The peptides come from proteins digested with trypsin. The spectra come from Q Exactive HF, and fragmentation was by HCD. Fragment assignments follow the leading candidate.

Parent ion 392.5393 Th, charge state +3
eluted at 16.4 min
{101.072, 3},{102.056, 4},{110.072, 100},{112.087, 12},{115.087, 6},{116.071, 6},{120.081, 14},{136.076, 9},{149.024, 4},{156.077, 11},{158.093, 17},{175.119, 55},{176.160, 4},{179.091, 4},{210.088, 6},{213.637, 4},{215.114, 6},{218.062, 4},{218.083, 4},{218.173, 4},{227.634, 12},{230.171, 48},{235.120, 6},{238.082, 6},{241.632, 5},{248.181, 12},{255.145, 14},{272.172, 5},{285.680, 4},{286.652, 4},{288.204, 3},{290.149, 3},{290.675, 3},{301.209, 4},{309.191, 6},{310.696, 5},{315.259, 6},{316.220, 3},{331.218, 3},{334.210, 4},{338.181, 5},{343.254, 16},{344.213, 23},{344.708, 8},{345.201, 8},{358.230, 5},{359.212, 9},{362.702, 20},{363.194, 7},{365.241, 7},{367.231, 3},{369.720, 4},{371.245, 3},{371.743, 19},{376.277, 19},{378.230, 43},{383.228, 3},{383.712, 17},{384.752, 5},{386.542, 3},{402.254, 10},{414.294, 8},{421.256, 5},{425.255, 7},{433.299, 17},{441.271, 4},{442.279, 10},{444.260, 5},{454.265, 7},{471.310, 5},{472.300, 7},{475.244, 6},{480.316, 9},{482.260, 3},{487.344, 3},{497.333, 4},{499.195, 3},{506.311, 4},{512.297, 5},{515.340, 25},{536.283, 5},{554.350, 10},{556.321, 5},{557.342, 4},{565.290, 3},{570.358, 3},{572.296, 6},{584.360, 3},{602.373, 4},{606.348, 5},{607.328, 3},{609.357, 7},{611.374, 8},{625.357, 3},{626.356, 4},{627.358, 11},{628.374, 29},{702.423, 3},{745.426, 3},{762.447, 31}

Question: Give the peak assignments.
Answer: 110.07 is imm. H, 112.09 is imm. R-NH3, 120.08 is imm. F, 158.09 is y1-NH3, 175.12 is y1, 230.17 is whole tag, 241.63 is b2²⁺, 345.20 is b1, 421.26 is y3, 454.27 is a2, 482.26 is b2, 536.28 is y4

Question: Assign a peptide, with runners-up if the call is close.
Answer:
#1 [TMT6plex]-DHSADVFR 0.98